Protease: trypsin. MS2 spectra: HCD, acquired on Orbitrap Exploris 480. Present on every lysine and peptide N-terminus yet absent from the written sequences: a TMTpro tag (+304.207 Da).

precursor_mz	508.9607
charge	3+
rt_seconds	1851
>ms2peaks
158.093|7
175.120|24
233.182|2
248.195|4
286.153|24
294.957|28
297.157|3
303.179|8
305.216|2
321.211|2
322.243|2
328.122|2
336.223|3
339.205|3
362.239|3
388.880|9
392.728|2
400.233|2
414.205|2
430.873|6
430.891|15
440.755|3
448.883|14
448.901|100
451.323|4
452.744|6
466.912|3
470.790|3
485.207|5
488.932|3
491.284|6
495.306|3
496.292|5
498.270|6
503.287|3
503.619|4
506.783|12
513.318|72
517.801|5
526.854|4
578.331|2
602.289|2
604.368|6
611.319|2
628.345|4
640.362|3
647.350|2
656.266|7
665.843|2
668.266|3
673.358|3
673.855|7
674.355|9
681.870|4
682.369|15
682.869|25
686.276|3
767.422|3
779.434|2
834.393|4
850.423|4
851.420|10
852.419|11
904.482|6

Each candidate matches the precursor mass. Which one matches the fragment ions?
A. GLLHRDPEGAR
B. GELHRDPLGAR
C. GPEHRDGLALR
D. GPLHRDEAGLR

Option: B; peptide: GELHRDPLGAR.

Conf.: near certain
Labelled peaks: y5 = 513.318, y3-NH3 = 286.153, y1 = 175.120, b6(2+) = 506.783, y3 = 303.179, y1-NH3 = 158.093, b2 = 491.284, b6-NH3(2+) = 498.270, b3 = 604.368, y8-NH3 = 904.482, y8-NH3(2+) = 452.744, y9(2+) = 517.801, y5-NH3 = 496.292, p-NH3(3+) 13C = 503.619, y6 = 628.345, b9(2+) = 640.362, p-NH3(3+) = 503.287, y7-NH3 = 767.422, internal PLGA = 339.205, b1 = 362.239, b5-NH3(2+) = 440.755, intact tag = 305.216, y6-NH3 = 611.319, y7(2+) = 392.728